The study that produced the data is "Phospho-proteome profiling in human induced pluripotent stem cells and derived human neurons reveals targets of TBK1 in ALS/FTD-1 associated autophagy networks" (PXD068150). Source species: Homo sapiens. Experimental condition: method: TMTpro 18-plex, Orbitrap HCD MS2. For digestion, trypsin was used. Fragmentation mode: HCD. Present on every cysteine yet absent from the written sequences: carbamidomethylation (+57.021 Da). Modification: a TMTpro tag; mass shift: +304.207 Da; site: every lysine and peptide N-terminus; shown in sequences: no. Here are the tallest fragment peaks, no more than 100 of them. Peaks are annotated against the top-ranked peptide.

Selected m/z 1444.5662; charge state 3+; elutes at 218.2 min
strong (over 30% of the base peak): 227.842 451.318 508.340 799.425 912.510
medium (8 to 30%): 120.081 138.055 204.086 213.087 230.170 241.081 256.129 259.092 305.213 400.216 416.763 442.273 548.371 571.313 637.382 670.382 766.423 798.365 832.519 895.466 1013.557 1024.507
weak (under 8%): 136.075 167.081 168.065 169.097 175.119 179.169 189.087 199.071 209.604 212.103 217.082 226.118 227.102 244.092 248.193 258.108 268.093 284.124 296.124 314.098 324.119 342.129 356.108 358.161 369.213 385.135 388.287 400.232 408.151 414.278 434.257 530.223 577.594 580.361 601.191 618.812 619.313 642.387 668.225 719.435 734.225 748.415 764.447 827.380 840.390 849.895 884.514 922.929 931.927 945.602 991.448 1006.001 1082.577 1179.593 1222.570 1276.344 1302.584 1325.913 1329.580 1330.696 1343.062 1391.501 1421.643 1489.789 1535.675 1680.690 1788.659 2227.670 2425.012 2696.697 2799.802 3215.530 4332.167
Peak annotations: 451.318 (y_1 +K), 508.340 (y_2 +G), 637.382 (y_3 +E), 766.423 (y_4 +E), 895.466 (y_5 +E), 1024.507 (y_6 +E), 442.273 (b_1 +H), 571.313 (b_2 +E), 670.382 (b_3 +V), 799.425 (b_4 +E), 400.216 (b_4^2), 912.510 (b_5 +I), 1013.557 (b_6 +T), 748.415 (y_4-H2O), 1222.570 (y_8-H3PO4), 2425.012 (y_18-H3PO4), 1082.577 (b_7-H3PO4), 414.278 (a_1), 642.387 (a_3), 884.514 (a_5), 358.161 (internal-EVE), 120.081 (imm. F), 305.213 (whole tag)
Candidate peptides:
1. HEVEITS[Phospho]DGM[Oxidation]ET[Phospho]TFIDSVEDS[Phospho]ES[Phospho]EEEEEGK - doubtful, 20%
2. HEVEITS[Phospho]DGM[Oxidation]ET[Phospho]TFIDS[Phospho]VEDSES[Phospho]EEEEEGK - doubtful, 15%
3. HEVEITS[Phospho]DGM[Oxidation]ET[Phospho]T[Phospho]FIDSVEDSES[Phospho]EEEEEGK - doubtful, 10%
4. HEVEITS[Phospho]DGM[Oxidation]ETTFIDS[Phospho]VEDS[Phospho]ES[Phospho]EEEEEGK - doubtful, 5%
5. something else - tentative, 50%
The peaks do not settle the modification site.
Measured neutral mass: 4330.677 Da